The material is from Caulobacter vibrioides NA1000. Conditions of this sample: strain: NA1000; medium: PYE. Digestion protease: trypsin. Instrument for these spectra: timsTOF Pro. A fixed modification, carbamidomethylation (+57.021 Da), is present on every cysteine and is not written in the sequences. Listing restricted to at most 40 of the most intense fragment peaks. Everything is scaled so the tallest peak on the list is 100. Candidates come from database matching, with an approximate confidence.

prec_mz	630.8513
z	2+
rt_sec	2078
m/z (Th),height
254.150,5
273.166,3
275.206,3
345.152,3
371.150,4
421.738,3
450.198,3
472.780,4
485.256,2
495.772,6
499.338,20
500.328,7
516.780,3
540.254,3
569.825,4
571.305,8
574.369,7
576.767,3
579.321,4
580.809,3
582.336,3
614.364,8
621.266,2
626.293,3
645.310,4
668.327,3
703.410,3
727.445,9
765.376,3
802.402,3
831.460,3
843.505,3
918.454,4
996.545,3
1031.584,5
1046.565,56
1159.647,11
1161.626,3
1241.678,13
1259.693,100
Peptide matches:
- TIGFDIDPVRK (prob. 99%)
Modified residues: none
Chemical formula: C57H93N15O17
Bond coverage: 6 of 10
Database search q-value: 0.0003
Taxon: Caulobacter vibrioides
Measured neutral mass: 1259.688 Da
Order taken from the database: G3-F4, P8-K11
Labelled peaks: b3-18 at 254.150, y7^2+ at 421.738, y4 at 499.338, y5 at 614.364, y6 at 727.445, y9 at 1046.565, y10 at 1159.647